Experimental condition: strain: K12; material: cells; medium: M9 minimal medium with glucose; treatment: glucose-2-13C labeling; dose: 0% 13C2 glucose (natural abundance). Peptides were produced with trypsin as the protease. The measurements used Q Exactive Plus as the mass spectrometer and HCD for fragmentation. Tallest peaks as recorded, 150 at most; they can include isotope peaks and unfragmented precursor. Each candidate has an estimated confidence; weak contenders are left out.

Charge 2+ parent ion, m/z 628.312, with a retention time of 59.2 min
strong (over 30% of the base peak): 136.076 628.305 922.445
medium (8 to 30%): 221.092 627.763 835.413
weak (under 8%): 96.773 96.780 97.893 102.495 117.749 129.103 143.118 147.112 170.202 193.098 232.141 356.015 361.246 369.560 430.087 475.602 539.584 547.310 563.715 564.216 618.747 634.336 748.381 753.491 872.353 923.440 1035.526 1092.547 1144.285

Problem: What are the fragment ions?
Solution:
129.103 → y(1)-H2O
136.076 → immonium Y
147.112 → y(1)
193.098 → a(2)
221.092 → b(2)
361.246 → y(3)
547.310 → y(5)
628.305 → precursor^2
634.336 → y(6)
748.381 → y(7)
835.413 → y(8)
922.445 → y(9)
1035.526 → y(10)
1092.547 → y(11)

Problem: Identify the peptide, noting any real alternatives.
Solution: YGLSSNSGETLK (0.99)

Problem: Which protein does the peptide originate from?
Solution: Uncharacterized HTH-type transcriptional regulator YafC (yafC, P30864, Escherichia coli), residues 216 to 227.

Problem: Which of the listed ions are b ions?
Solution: b2.